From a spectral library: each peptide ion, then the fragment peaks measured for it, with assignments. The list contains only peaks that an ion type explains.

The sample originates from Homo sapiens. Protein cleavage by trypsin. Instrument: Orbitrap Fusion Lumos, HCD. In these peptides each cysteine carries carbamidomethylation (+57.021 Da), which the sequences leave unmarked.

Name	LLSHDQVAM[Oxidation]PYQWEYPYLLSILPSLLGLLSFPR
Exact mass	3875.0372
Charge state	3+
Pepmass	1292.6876
Peak m/z, norm. int. %, annotation
233.128, 6, int PY-28
261.123, 13, int PY
272.172, 5, y2
374.206, 14, int PYL
389.181, 7, int PYQ
619.357, 5, y5
704.302, 6, int PYQWE
789.460, 9, y7
793.415, 6, b7
864.454, 8, b8
867.359, 7, int PYQWEY
902.543, 5, y8
939.424, 7, b15^2
1011.490, 29, b9
1199.711, 100, y11
1217.567, 5, b20-17^2
1271.604, 4, b11
1272.603, 5, b11 M+1
1312.795, 37, y12
1425.878, 11, y13
1512.912, 20, y14
1625.983, 9, y15
1714.790, 6, b14
1877.857, 7, b15
Match confidence: 0.99

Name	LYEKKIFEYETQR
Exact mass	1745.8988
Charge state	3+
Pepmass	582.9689
Peak m/z, norm. int. %, annotation
120.081, 54, immonium F
136.075, 100, immonium Y
175.118, 64, y1
249.158, 83, a2
277.153, 25, b2
404.225, 28, y3
533.268, 30, y4
545.276, 39, y12^3
576.964, 22, p-18^3
671.361, 32, y10^2
696.327, 54, y5
726.872, 23, y11-18^2
735.882, 47, y11^2
817.416, 46, y12^2
825.379, 32, y6
972.445, 39, y7
1085.516, 28, y8
Match confidence: 0.99

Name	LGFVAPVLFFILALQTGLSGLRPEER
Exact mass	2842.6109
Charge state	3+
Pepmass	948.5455
Peak m/z, norm. int. %, annotation
120.081, 29, immonium F
169.133, 3, int PV-28
171.112, 3, b2
175.118, 6, y1
197.128, 7, int PV
205.097, 3, int GF
219.148, 5, int FV-28
242.149, 4, int LQ
247.143, 3, int FV
304.163, 17, y2
310.211, 4, int PVL
318.180, 19, b3
375.202, 11, int GFVA
417.251, 3, b4
460.292, 6, a5
488.286, 3, b5
530.255, 5, y4
763.920, 4, y14^2
820.457, 6, y15^2
877.004, 4, y16^2
950.535, 9, y17^2
1024.067, 13, y18^2
1080.612, 10, y19^2
1130.152, 5, y20^2
1178.679, 100, y21^2
1214.187, 42, y22^2
1263.730, 11, y23^2
1264.226, 19, y23^2 M+1
Match confidence: 0.99

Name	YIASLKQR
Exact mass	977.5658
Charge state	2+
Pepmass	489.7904
Peak m/z, norm. int. %, annotation
136.075, 40, immonium Y
175.119, 25, y1
249.159, 74, a2
277.154, 23, b2
351.716, 24, y6^2
408.258, 17, y7^2
431.269, 9, y3
480.786, 4, p-18^2
544.358, 7, y4
631.390, 20, y5
702.424, 100, y6
Match confidence: 0.99